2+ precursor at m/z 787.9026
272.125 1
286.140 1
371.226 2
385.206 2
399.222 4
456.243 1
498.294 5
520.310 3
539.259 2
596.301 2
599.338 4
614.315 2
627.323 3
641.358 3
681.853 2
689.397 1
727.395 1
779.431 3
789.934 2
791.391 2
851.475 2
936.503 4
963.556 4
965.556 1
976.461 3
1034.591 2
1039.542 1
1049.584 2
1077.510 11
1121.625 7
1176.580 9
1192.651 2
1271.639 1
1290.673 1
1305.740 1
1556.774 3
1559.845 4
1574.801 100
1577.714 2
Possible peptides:
1) DGLLVTWYHAANSK: good
PTMs: none
Molecular formula: C72H107N19O21
Calculated mass: 1573.7889 Da
Mass error: +1.1 ppm
Intensity explained: 71%
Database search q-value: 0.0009
Taxon: Mus musculus
Neutral mass: 1573.791 Da
Stretches of unproven order: D1-L3, W7-Y8, H9-A11, N12-K14
Fragment annotation: 627.323 = y6+, 976.461 = y8+, 1077.510 = y9+, 539.259 = y9++, 1176.580 = y10+, 286.140 = b3+, 399.222 = b4+, 498.294 = b5+, 599.338 = b6+, 614.315 = b11++, 1271.639 = y11-H2O+, 371.226 = a4+, 1574.801 = p+

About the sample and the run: This sample is of Mus musculus origin. Conditions of this sample: material: kidney. Peptides were generated by digestion with trypsin. Which instrument? timsTOF Pro. Fragments with a clear isotope pattern were recalculated as singly charged ions.